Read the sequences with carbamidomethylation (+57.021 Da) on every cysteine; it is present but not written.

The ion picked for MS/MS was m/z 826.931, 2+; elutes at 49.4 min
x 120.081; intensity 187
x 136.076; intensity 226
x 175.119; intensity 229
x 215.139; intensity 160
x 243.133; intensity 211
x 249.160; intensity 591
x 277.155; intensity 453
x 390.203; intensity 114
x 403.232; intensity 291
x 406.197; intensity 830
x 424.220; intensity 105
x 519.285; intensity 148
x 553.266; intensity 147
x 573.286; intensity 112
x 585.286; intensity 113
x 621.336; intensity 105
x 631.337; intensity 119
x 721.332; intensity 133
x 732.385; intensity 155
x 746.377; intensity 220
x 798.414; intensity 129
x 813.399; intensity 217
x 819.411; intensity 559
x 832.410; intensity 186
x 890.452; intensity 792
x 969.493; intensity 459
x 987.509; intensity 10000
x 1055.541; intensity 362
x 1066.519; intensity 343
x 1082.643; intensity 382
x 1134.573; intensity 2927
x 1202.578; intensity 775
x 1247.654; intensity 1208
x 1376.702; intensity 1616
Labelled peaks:
175.119 → y1+ +R
403.232 → y3+ +ID
631.337 → y5+ +ID
732.385 → y6+ +T
819.411 → y7+ +S
890.452 → y8+ +A
987.509 → y9+ +P
1134.573 → y10+ +F
1247.654 → y11+ +L
1376.702 → y12+ +E
277.155 → b2+ +YI
406.197 → b3+ +E
519.285 → b4+ +L
969.493 → y9-H2O+
249.160 → a2+
215.139 → internal-TI
243.133 → internal-IE
390.203 → internal-ELF
585.286 → internal-PASTID
120.081 → imm(F)
136.076 → imm(Y)
Candidates: {"YIELFPASTIDIDR": "99%"}
Mods: none
Chemical formula: C76H117N17O24
Cleavages seen: 10 of 13
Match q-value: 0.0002
Source protein: RRM domain-containing protein (PPAR00522_LOCUS14983, A0A7S0V9I8)
Position in protein: 246-259
Measured neutral mass: 1651.847 Da
Order taken from the database: Y1-I2, I10-D11, I12-D13

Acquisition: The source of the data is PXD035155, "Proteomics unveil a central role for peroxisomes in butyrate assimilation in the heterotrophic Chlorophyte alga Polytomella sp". Sample source (organism): Polytomella sp. SAG 198.80. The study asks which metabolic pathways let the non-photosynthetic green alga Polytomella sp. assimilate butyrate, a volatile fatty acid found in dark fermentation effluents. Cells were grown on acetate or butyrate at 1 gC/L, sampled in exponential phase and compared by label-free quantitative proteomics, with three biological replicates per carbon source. Recorded for this sample: strain: SAG 198.80; material: cells; medium: HBP medium with butyrate (1 gC/L); time: exponential growth phase. For digestion, trypsin was used. Mass spectrometer: Q Exactive HF.